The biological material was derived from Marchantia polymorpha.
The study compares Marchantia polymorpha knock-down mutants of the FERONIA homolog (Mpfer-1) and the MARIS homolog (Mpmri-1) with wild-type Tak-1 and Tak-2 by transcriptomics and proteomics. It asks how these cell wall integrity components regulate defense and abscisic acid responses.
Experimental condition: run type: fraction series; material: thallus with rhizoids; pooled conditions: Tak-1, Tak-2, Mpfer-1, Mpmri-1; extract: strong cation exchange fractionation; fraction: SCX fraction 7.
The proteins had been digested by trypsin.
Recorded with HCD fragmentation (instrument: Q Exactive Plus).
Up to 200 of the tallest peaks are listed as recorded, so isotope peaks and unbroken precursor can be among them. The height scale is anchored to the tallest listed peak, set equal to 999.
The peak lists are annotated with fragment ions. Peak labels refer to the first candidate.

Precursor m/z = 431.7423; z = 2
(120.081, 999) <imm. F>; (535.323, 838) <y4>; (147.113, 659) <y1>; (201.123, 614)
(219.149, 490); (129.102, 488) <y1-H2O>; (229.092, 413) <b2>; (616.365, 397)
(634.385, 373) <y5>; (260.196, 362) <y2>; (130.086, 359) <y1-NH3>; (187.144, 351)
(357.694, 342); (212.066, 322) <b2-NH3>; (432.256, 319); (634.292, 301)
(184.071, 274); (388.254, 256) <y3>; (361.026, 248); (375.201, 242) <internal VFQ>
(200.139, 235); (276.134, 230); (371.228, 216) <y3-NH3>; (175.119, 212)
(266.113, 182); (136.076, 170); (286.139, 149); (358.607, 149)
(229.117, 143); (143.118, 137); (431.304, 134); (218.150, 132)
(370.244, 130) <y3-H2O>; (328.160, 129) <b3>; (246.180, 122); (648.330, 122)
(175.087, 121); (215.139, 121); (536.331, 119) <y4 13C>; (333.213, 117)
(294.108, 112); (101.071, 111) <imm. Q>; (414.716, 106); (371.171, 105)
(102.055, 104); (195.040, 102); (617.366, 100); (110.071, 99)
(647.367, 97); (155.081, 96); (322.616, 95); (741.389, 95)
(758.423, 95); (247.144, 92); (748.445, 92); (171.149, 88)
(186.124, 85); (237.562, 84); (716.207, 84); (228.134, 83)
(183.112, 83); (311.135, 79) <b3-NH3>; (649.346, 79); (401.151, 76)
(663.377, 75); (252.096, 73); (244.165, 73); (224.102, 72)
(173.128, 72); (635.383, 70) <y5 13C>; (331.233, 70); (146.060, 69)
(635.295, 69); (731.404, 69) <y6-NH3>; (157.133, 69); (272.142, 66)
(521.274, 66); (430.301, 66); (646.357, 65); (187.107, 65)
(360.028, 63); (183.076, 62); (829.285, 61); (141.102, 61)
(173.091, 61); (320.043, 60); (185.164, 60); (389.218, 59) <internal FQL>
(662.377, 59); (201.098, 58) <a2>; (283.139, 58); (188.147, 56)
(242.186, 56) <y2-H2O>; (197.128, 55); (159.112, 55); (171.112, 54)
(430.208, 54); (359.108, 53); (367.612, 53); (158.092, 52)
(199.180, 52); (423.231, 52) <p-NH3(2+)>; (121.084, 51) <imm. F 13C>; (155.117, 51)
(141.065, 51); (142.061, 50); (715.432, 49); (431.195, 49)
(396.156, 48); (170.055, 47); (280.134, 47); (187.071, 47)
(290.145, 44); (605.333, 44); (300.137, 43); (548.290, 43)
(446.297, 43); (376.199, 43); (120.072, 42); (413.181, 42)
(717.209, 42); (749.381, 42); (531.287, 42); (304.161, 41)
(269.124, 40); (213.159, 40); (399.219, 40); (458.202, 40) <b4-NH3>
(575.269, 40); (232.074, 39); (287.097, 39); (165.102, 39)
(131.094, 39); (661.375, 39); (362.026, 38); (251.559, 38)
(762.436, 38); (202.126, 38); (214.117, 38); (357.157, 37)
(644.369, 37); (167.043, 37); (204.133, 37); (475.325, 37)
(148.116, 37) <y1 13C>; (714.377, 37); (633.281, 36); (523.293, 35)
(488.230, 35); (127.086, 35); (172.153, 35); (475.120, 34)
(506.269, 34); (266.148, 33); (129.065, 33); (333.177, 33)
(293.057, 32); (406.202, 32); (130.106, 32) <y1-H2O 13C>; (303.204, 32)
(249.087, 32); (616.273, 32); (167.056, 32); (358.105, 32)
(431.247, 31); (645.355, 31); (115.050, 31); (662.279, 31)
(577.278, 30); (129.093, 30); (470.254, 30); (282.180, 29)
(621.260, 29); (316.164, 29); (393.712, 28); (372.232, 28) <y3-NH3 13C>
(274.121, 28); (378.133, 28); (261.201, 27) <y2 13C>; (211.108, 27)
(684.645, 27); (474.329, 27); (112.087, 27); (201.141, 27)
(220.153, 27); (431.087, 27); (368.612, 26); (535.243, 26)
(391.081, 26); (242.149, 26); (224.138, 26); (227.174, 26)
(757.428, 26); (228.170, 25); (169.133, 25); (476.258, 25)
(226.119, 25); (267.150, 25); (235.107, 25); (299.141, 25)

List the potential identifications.
NNVFQLK
Probability: 0.99